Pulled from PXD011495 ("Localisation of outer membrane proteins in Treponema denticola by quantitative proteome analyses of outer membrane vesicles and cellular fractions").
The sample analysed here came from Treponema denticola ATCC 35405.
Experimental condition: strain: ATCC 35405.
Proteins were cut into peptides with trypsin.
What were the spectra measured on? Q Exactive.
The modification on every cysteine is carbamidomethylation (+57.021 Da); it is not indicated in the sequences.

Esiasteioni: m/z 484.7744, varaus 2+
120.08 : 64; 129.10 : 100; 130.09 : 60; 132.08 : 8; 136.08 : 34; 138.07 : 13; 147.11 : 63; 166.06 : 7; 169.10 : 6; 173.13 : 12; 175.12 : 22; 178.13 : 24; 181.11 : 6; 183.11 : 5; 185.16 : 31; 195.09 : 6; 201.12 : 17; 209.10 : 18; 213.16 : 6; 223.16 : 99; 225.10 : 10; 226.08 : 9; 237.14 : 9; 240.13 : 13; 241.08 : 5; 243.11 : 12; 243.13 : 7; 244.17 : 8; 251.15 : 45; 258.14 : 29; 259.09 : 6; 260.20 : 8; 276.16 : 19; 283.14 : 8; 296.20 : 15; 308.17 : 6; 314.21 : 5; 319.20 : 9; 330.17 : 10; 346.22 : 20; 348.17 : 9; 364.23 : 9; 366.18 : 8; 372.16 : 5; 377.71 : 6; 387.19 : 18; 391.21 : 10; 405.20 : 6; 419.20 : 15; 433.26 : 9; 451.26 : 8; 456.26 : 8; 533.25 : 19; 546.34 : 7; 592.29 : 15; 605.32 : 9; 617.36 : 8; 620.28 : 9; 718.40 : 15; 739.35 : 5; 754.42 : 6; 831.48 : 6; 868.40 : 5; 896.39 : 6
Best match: HIISIEEK (99%)
Elemental formula: C43H73N11O14
Theoretical neutral mass: 967.5338 Da
Error: +0.4 ppm
Intensity explained: 51%
Cleavages seen: 7 of 7
Stretches of unproven order: none
Marked peaks: 129.10 y_1-H2O | 130.09 y_1-NH3 | 147.11 y_1 | 223.16 a_2 | 251.15 b_2 | 258.14 y_2-H2O | 276.16 y_2 | 296.20 internal-IIS-H2O | 314.21 internal-IIS | 330.17 internal-SIE | 346.22 b_3-H2O | 364.23 b_3 | 387.19 y_3-H2O | 405.20 y_3 | 433.26 b_4-H2O | 451.26 b_4 | 546.34 b_5-H2O | 605.32 y_5 | 718.40 y_6 | 831.48 y_7